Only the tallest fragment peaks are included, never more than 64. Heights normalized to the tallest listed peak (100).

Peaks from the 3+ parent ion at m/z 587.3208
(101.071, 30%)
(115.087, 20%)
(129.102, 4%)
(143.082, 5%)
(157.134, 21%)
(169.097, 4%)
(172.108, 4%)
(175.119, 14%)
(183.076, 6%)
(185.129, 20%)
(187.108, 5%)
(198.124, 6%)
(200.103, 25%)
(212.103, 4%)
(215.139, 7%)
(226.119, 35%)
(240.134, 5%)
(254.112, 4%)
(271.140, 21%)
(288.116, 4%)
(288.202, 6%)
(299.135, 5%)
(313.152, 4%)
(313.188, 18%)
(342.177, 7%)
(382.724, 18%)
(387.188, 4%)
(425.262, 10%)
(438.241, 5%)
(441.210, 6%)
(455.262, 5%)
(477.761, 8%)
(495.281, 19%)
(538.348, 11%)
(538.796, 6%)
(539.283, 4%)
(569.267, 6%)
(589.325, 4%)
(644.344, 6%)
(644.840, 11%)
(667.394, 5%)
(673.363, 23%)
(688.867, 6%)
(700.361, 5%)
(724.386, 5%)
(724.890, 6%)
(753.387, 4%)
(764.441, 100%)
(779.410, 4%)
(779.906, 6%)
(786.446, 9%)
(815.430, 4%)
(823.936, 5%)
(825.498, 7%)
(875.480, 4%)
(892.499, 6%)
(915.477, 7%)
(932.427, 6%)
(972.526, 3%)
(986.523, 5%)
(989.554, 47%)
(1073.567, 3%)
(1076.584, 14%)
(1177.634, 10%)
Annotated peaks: 101.071 (immonium Q), 115.087 (internal-AA-CO), 143.082 (internal-AA), 157.134 (a2), 172.108 (internal-AQ-CO), 175.119 (y1), 185.129 (b2), 198.124 (internal-PQ-CO), 200.103 (internal-AQ), 226.119 (internal-PQ), 271.140 (internal-AQA), 288.202 (y2), 313.152 (internal-SPQ), 313.188 (b3), 342.177 (internal-AQAA), 382.724 (y6++), 425.262 (y3), 455.262 (b5), 495.281 (y8++), 538.348 (y4), 538.796 (y9++), 589.325 (y10++), 644.344 (y11-H2O++), 644.840 (y11-NH3++), 667.394 (y5), 688.867 (y12++), 724.386 (y13++), 724.890 (y13++ 13C), 753.387 (b8-H2O), 764.441 (y6), 779.410 (y14-H2O++), 779.906 (y14-NH3++), 815.430 (y15-NH3++), 823.936 (y15++), 875.480 (y7-NH3), 892.499 (y7), 972.526 (y8-NH3), 989.554 (y8), 1076.584 (y9), 1177.634 (y10)
Sequences that fit:
1) IAQAAQTSPQPELHLR (confident)
Chemical formula: C76H126N24O24; Cleavages seen: 15 of 15; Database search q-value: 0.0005; Protein match: Biopolymer transport ExbD/TolR family protein (C7S16_5176, A0AAW9CU79); Protein positions: 91-106; Precursor neutral mass: 1758.941 Da

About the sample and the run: The study's record names Homo sapiens and Burkholderia thailandensis. The proteins were cleaved with trypsin. The mass spectrometer used for acquisition was Q Exactive.